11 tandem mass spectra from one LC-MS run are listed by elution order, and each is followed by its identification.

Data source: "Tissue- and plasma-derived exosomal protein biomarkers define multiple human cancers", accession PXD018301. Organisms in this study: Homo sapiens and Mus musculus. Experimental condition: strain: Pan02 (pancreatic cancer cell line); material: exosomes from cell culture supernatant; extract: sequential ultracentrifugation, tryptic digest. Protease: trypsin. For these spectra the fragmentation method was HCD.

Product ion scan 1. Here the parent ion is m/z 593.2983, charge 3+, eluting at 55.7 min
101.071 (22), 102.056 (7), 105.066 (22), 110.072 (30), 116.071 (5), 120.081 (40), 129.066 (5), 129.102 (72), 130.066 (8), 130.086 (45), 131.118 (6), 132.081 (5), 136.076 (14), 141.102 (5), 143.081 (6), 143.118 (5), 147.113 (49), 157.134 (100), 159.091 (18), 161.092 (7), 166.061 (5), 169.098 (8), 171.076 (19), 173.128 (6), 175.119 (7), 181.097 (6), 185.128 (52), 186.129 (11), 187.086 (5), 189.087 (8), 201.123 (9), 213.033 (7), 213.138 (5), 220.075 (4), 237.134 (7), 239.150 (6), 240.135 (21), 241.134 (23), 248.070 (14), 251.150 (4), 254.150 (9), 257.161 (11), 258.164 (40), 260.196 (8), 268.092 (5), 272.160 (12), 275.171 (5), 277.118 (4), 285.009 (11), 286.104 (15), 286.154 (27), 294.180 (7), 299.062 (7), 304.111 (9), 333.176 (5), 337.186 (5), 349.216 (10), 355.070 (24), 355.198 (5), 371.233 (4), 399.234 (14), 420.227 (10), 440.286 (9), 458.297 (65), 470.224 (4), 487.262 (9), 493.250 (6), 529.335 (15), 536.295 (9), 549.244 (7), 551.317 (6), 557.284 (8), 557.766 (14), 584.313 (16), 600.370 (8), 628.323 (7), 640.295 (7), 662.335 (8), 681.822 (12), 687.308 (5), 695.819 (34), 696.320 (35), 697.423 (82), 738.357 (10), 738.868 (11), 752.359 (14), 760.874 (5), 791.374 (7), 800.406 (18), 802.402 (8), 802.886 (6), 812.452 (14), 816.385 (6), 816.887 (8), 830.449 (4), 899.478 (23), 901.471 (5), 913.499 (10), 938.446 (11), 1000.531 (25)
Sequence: RLEHFC(+57.02)RDFELQK
ID confidence: 98%
Lower-ranked matches: none
Annotation:
101.071: immonium Q
102.056: immonium E
110.072: immonium H
120.081: immonium F
129.102: y1-H2O
130.086: y1-NH3
147.113: y1
257.161: y2-H2O
275.171: y2
333.176: b5-H2O^2
399.234: b3
536.295: b4
549.244: b8-NH3^2
557.766: b8^2
681.822: y10-NH3^2
687.308: b10-NH3^2
695.819: b10^2
696.320: b10^2 isotope
752.359: b11^2
802.886: y12-NH3^2
816.385: b12^2
816.887: b12^2 isotope

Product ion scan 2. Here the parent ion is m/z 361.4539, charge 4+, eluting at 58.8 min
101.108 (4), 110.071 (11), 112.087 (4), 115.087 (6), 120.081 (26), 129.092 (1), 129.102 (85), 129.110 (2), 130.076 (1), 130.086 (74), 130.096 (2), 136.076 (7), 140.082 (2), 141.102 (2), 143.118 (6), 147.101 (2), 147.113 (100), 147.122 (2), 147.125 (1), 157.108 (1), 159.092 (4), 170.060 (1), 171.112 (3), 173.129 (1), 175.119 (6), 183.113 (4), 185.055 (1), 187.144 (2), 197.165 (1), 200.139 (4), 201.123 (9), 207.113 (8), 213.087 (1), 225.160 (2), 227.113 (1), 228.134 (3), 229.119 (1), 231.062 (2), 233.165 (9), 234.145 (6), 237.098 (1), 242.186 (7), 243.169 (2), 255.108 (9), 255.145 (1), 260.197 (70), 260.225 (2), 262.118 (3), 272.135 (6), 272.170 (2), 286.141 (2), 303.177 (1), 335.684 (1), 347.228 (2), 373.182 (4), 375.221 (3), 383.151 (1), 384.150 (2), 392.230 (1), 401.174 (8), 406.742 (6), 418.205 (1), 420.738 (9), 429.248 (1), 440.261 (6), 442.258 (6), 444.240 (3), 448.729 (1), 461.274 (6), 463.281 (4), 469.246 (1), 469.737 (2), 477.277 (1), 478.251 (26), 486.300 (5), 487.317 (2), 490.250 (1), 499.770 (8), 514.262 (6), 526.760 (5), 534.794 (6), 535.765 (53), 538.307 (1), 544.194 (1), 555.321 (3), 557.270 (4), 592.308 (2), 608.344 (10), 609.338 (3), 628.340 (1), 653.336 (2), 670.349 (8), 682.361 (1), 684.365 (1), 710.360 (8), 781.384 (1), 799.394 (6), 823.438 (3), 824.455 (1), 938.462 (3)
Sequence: LDRELRGLDDIK
ID confidence: 99%
Lower-ranked matches: none
Annotation:
101.108: immonium K
112.087: immonium R-NH3
129.102: y1-H2O
130.086: y1-NH3
147.113: y1
201.123: a2
229.119: b2
242.186: y2-H2O
243.169: y2-NH3
260.197: y2
286.141: GLD internal
375.221: y3
392.230: b6^2
420.738: b7^2
477.277: b8^2
490.250: y4
514.262: b4
534.794: b9^2
592.308: b10^2
609.338: b5-H2O
823.438: b7-NH3

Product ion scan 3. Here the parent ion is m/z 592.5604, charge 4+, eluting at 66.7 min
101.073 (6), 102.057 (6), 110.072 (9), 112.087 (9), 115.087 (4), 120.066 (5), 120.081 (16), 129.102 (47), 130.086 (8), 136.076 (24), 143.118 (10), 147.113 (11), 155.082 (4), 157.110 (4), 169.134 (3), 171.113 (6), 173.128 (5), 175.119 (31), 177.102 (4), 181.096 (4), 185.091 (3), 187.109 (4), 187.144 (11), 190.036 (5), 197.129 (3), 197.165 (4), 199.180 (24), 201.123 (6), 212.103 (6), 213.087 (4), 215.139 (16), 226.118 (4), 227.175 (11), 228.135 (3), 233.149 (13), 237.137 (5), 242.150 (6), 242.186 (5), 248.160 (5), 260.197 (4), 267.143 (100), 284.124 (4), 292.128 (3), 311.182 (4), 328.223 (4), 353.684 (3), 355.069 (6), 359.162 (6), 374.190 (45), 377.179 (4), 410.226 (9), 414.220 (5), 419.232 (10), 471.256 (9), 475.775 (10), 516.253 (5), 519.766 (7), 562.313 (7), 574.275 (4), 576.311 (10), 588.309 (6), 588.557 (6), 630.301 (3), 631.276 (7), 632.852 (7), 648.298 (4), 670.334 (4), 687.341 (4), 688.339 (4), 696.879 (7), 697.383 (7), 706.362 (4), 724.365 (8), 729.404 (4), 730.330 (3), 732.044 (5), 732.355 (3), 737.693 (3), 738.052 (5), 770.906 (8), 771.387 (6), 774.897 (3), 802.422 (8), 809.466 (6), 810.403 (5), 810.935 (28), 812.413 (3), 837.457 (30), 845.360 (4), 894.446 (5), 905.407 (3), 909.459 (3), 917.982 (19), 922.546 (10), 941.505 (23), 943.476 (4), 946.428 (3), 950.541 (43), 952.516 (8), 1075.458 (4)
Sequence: RGIC(+57.02)SPRPNILQLDVDSRDR
ID confidence: 99%
Lower-ranked matches: none
Annotation:
112.087: immonium R-NH3
157.110: y1-H2O
175.119: y1
267.143: y4^2
374.190: y6^2
414.220: b7^2
516.253: y4-NH3
519.766: b9^2
574.275: b5
576.311: b10^2
588.309: precursor-NH3^4
588.557: precursor-NH3^4 isotope
630.301: y5-H2O
631.276: y5-NH3
632.852: b11^2
696.879: b12^2
697.383: b12^2 isotope
770.906: y13^2
802.422: b14-NH3^2
810.403: b7-NH3
810.935: b14^2
917.982: b16^2

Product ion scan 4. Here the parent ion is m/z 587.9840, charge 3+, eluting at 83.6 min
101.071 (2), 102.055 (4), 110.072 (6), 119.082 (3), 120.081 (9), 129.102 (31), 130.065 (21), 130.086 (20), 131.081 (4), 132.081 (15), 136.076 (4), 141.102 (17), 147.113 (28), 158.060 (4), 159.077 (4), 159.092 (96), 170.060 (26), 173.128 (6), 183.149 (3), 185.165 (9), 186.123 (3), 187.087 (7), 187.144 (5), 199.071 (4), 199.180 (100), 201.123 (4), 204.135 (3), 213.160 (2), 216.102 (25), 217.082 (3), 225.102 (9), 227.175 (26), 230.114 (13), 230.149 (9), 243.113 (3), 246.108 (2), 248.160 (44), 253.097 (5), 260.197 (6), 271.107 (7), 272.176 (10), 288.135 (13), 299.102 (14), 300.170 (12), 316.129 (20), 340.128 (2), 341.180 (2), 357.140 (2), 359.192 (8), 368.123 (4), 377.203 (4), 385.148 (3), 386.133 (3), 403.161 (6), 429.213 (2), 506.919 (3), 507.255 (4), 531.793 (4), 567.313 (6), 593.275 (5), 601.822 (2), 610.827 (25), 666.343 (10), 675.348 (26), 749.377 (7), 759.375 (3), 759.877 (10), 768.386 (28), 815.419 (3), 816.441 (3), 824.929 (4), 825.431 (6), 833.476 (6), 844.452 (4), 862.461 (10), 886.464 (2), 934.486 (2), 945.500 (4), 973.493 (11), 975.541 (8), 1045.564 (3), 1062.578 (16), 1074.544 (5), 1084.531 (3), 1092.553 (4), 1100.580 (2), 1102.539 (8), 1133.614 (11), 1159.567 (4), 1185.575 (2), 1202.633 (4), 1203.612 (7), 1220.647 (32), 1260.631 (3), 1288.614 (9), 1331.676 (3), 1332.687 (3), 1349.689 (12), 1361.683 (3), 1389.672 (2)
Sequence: ILWESASLLRSEETK
ID confidence: 99%
Lower-ranked matches: none
Annotation:
102.055: immonium E
129.102: y1-H2O
130.086: y1-NH3
131.081: SA-CO internal
147.113: y1
159.077: SA internal
159.092: immonium W
173.128: SL-CO internal
199.071: ES-H2O internal
199.180: a2
201.123: SL internal
217.082: ES internal
227.175: b2
230.149: y2-H2O
246.108: SAS internal
248.160: y2
272.176: LW-CO internal
288.135: y5-H2O^2
300.170: LW internal
316.129: WE internal
359.192: y3-H2O
377.203: y3
385.148: WES-H2O internal
403.161: WES internal
429.213: LWE internal
531.793: y9^2
567.313: y10^2
593.275: y5
601.822: y11-H2O^2
610.827: y11^2
666.343: y12-H2O^2
675.348: y12^2
749.377: y6
759.375: y13-H2O^2
759.877: y13-NH3^2
768.386: y13^2
824.929: y14^2
825.431: y14^2 isotope
844.452: y7-H2O
862.461: y7
975.541: y8
1062.578: y9
1133.614: y10
1202.633: y11-H2O
1203.612: y11-NH3
1220.647: y11
1331.676: y12-H2O
1332.687: y12-H2O isotope
1349.689: y12

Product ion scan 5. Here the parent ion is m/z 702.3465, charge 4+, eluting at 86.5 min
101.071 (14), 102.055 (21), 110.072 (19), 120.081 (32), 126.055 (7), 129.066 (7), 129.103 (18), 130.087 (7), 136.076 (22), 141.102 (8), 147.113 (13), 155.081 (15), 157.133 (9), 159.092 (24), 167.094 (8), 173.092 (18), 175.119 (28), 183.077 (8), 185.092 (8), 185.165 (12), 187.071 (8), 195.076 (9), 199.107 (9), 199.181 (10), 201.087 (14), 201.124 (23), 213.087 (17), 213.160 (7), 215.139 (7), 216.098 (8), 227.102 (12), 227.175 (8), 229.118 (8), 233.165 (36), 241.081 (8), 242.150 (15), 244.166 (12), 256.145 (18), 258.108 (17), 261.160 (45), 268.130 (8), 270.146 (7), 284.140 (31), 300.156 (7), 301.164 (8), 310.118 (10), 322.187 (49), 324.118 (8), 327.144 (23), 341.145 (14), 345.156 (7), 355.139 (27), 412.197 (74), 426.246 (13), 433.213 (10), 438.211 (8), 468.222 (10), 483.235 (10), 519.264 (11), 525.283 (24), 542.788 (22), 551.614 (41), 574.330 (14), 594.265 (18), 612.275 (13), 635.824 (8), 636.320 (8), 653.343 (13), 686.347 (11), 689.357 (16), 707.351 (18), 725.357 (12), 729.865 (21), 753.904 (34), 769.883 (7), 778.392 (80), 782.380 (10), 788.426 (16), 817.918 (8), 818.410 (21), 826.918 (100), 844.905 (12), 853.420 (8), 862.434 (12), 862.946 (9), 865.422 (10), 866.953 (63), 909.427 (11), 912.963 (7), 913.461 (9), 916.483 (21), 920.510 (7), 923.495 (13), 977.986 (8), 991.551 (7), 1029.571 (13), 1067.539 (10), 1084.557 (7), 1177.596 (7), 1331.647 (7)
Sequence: EAPWQIQETAPPSTWPHSGRVEFR
ID confidence: 99%
Lower-ranked matches: none
Annotation:
101.071: immonium Q
102.055: a1
110.072: immonium H
120.081: immonium F
159.092: immonium W
173.092: a2
175.119: y1
183.077: b2-H2O
201.087: b2
270.146: a3
301.164: SGR internal
322.187: y2
412.197: PWQ internal
483.235: APWQ internal
519.264: y13^3
525.283: PWQI internal
542.788: y9^2
551.614: y14^3
594.265: b5-H2O
612.275: b5
635.824: y10^2
636.320: y10^2 isotope
653.343: PWQIQ internal
686.347: y11^2
707.351: b6-H2O
725.357: b6
729.865: y12^2
769.883: y13-NH3^2
778.392: y13^2
782.380: PWQIQE internal
817.918: y14-H2O^2
818.410: y14-NH3^2
826.918: y14^2
853.420: b7
862.434: y15^2
912.963: y16^2
913.461: y16^2 isotope
1067.539: y9-NH3
1084.557: y9

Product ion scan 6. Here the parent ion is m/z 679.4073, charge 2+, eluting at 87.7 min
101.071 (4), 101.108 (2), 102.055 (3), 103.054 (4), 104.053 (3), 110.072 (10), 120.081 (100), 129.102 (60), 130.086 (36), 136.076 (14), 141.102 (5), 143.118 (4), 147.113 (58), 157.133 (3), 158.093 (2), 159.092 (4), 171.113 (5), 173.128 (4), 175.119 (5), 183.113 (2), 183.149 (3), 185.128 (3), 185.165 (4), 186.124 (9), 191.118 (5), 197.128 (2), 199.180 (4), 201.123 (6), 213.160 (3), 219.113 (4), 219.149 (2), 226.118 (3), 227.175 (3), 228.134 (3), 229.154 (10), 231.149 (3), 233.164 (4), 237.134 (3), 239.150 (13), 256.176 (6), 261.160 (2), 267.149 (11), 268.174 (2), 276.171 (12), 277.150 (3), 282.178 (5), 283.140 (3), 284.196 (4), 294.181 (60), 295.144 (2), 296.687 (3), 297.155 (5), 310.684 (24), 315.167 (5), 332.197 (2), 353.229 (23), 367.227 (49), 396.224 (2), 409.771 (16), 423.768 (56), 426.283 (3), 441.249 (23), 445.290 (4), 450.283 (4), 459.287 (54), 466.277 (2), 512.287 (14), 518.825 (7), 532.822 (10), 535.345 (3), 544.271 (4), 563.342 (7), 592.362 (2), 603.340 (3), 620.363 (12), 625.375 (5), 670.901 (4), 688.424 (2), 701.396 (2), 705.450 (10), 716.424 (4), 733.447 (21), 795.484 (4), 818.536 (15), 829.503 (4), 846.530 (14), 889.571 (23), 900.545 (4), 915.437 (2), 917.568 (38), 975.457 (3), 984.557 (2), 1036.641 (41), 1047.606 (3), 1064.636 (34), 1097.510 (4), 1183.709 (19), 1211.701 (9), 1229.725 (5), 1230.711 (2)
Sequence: VRLGHGLLAFFK
ID confidence: 99%
Lower-ranked matches: none
Annotation:
101.108: immonium K
110.072: immonium H
120.081: immonium F
129.102: y1-H2O
130.086: y1-NH3
143.118: LG-CO internal
147.113: y1
157.133: LA-CO internal
171.113: LG internal
185.128: LA internal
191.118: AF-CO internal
199.180: LL-CO internal
219.113: AF internal
227.175: LL internal
239.150: b2-NH3
256.176: b2
267.149: FF-CO internal
276.171: y2-H2O
284.196: GLL internal
294.181: y2
295.144: FF internal
310.684: b6^2
332.197: LAF internal
367.227: b7^2
423.768: b8^2
426.283: b4
441.249: y3
450.283: b9-H2O^2
459.287: b9^2
512.287: y4
532.822: b10^2
535.345: a5
563.342: b5
603.340: b6-NH3
620.363: b6
625.375: y5
670.901: precursor-NH3^2
705.450: a7
716.424: b7-NH3
733.447: b7
818.536: a8
829.503: b8-NH3
846.530: b8
889.571: a9
900.545: b9-NH3
917.568: b9
1036.641: a10
1047.606: b10-NH3
1064.636: b10
1183.709: a11
1211.701: b11

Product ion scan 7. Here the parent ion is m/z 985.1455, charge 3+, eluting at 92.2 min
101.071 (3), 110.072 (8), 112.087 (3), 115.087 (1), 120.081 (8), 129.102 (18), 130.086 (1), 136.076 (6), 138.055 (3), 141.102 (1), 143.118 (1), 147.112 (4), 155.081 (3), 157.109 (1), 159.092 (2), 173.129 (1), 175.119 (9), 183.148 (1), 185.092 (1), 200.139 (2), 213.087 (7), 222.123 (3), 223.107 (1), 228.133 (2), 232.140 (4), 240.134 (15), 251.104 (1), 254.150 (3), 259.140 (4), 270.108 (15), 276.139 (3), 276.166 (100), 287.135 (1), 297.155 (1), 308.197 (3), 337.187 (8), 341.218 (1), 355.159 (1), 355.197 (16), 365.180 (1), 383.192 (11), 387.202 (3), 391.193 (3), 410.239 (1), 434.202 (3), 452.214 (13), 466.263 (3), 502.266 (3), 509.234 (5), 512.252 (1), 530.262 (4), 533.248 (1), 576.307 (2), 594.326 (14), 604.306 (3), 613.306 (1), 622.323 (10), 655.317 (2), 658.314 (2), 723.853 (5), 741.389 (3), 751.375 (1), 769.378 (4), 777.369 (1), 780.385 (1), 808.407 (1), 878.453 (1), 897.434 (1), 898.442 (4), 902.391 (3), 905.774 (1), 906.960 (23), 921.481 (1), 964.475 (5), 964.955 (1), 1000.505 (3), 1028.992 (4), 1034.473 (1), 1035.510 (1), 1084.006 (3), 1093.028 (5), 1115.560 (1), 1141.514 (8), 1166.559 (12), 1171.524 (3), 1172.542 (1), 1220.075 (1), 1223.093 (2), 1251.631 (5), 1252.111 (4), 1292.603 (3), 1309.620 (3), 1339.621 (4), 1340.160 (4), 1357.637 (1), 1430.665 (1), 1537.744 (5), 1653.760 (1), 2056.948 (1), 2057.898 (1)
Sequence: (-17.03)-QKPDGIFQEDGPVIHQEMIGGFRDTR
ID confidence: 99%
Lower-ranked matches: none
Annotation:
101.071: immonium Q
110.072: immonium H
112.087: immonium R-NH3
120.081: immonium F
155.081: GP internal
157.109: y1-H2O
175.119: y1
185.092: PD-CO internal
213.087: PD internal
222.123: b2-H2O
223.107: b2-NH3
228.133: IGG internal
240.134: b2
254.150: GPV internal
259.140: y2-NH3
270.108: PDG internal
276.166: y2
337.187: b3
383.192: PDGI internal
391.193: y3
434.202: b4-H2O
452.214: b4
509.234: b5
530.262: y4-NH3
594.326: a6
604.306: b6-H2O
622.323: b6
655.317: y11^2
658.314: PDGIFQ internal
723.853: y12^2
741.389: a7
751.375: y6
769.378: b7
780.385: y13^2
808.407: y7
878.453: y15^2
897.434: b8
898.442: y16-NH3^2
906.960: y16^2
921.481: y8
964.475: y17^2
1028.992: y18^2
1035.510: y9-NH3
1084.006: y19-H2O^2
1093.028: y19^2
1141.514: b10
1166.559: y20^2
1223.093: y21^2
1251.631: y22^2
1292.603: y11-NH3
1309.620: y11
1339.621: b24^2
1357.637: y24^2
2056.948: y18

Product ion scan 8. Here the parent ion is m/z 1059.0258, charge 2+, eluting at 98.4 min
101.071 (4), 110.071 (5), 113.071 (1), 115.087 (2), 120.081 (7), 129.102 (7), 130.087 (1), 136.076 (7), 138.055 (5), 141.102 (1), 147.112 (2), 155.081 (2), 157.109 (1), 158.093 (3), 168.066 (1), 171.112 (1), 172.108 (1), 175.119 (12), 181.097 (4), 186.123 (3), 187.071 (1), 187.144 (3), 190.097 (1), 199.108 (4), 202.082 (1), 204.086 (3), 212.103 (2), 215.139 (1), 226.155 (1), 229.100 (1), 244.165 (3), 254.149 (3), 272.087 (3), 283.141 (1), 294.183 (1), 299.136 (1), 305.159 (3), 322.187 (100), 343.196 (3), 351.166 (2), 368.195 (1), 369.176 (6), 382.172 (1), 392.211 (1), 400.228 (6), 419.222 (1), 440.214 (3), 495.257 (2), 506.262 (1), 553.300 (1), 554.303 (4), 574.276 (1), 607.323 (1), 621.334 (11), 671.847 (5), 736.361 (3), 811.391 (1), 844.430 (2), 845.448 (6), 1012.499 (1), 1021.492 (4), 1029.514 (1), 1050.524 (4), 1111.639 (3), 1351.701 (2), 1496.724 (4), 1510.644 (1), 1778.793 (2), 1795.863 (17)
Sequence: NSPTLFDEALHRDLADFR
ID confidence: 99%
Lower-ranked matches: none
Annotation:
110.071: immonium H
120.081: immonium F
157.109: y1-H2O
158.093: y1-NH3
171.112: PT-CO internal
175.119: y1
181.097: PT-H2O internal
187.071: AD internal
187.144: TL-CO internal
199.108: PT internal
202.082: b2
215.139: TL internal
299.136: b3
305.159: y2-NH3
322.187: y2
382.172: b4-H2O
495.257: b5-H2O
607.323: y10^2
621.334: y5
671.847: y11^2
736.361: y6
1012.499: y8-NH3
1029.514: y8
1496.724: b13
1795.863: b16

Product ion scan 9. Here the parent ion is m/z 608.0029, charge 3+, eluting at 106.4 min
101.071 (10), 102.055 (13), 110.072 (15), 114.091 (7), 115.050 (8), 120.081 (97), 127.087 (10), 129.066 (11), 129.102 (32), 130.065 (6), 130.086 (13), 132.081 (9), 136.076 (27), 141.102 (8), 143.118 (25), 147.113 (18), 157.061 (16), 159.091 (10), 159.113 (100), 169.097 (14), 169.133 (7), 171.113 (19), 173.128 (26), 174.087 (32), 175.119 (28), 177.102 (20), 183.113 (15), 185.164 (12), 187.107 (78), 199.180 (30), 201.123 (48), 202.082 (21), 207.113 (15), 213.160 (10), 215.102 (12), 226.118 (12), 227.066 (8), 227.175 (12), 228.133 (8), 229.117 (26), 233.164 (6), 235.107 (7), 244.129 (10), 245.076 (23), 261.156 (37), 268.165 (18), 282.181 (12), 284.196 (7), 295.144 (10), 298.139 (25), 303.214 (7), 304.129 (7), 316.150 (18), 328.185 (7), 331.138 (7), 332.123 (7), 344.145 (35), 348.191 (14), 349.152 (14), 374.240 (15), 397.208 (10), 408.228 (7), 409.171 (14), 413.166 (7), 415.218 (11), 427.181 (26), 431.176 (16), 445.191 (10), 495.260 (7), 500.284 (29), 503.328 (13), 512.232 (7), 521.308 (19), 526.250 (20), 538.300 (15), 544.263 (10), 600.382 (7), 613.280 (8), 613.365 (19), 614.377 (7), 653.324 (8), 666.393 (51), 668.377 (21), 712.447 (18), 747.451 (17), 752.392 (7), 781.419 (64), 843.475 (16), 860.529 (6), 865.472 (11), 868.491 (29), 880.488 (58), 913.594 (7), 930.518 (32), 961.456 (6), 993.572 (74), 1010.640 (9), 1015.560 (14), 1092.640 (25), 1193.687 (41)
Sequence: VSVEDVTVLVDYTVRK
ID confidence: 99%
Lower-ranked matches: none
Annotation:
102.055: immonium E
129.102: y1-H2O
130.086: y1-NH3
136.076: immonium Y
147.113: y1
159.113: a2
169.097: b2-H2O
187.107: b2
268.165: b3-H2O
298.139: SVE-H2O internal
303.214: y2
316.150: SVE internal
328.185: LVD internal
344.145: VED internal
397.208: b4-H2O
415.218: b4
431.176: SVED internal
445.191: EDVT internal
503.328: y4
512.232: b5-H2O
666.393: y5
781.419: y6
880.488: y7
993.572: y8
1092.640: y9
1193.687: y10

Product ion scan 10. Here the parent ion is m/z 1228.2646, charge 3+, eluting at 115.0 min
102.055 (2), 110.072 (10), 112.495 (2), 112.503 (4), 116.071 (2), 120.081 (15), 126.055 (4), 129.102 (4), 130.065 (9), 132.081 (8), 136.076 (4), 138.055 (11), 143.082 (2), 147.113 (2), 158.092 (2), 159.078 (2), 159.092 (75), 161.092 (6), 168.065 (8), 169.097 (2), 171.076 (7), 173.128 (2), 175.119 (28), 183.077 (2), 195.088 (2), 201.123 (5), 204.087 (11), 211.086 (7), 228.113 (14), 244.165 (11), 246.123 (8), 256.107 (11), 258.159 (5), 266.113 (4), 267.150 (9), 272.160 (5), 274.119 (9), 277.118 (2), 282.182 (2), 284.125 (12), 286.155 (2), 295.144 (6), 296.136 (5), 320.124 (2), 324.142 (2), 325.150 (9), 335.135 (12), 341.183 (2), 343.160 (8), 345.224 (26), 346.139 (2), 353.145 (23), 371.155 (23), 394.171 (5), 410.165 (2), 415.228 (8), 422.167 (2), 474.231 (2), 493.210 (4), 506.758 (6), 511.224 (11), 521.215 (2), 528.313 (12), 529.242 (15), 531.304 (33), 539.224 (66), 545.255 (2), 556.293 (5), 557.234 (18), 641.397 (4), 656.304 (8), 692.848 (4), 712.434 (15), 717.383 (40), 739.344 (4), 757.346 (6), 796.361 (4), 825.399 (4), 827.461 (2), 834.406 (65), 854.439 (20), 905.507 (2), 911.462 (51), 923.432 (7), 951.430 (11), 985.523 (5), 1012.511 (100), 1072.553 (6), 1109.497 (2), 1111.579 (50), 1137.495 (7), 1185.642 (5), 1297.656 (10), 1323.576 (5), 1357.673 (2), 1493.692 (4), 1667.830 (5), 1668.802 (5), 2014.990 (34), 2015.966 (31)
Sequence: GNEWC(+57.02)NSLTIRFTSFGKQATSWVTGHWWGLR
ID confidence: 90%
Lower-ranked matches: none
Annotation:
102.055: immonium E
110.072: immonium H
120.081: immonium F
158.092: y1-NH3
159.078: TG internal
159.092: immonium W
173.128: SL-CO internal
175.119: y1
195.088: GH internal
201.123: SL internal
246.123: SW-CO internal
256.107: SW-H2O internal
258.159: WV-CO internal
274.119: SW internal
286.155: WV internal
296.136: TGH internal
324.142: HW internal
345.224: y3
474.231: TSWV internal
506.758: y8^2
531.304: y4
556.293: y9^2
692.848: y11^2
717.383: y5
834.406: y14-NH3^2
854.439: y6
911.462: y7
1012.511: y8
1111.579: y9
1297.656: y10

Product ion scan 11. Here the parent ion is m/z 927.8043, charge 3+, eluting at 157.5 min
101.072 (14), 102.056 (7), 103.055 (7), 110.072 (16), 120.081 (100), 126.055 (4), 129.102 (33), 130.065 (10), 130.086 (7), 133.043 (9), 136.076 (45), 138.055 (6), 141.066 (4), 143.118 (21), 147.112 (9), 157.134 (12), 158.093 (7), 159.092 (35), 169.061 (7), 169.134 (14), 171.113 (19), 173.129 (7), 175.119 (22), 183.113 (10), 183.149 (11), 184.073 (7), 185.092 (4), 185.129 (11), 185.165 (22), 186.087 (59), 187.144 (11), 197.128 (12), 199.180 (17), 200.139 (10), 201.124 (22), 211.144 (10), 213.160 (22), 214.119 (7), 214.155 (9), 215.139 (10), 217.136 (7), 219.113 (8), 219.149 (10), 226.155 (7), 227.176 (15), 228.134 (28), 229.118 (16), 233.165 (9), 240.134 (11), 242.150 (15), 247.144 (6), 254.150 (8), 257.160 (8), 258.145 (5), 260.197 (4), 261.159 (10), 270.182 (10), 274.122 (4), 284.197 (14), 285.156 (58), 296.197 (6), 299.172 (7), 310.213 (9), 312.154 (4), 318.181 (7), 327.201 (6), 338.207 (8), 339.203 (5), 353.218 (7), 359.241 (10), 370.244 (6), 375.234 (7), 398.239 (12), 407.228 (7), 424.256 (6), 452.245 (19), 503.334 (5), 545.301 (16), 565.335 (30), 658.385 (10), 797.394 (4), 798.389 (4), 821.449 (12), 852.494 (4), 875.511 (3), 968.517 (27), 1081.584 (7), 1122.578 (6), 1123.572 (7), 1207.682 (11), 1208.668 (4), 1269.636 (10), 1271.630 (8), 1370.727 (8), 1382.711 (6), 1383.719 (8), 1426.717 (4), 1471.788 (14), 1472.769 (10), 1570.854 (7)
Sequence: (-17.03)-QILNLYAEENAIEDTIFYLGEALR
ID confidence: 90%
Lower-ranked matches: none
Annotation:
101.072: immonium Q
102.056: immonium E
120.081: immonium F
136.076: immonium Y
158.093: y1-NH3
175.119: y1
197.128: a2
299.172: NAI internal
310.213: a3
338.207: b3
359.241: y3
424.256: a4
452.245: b4
545.301: y5
565.335: b5
658.385: y6
821.449: y7
968.517: y8
1081.584: y9
1426.717: y12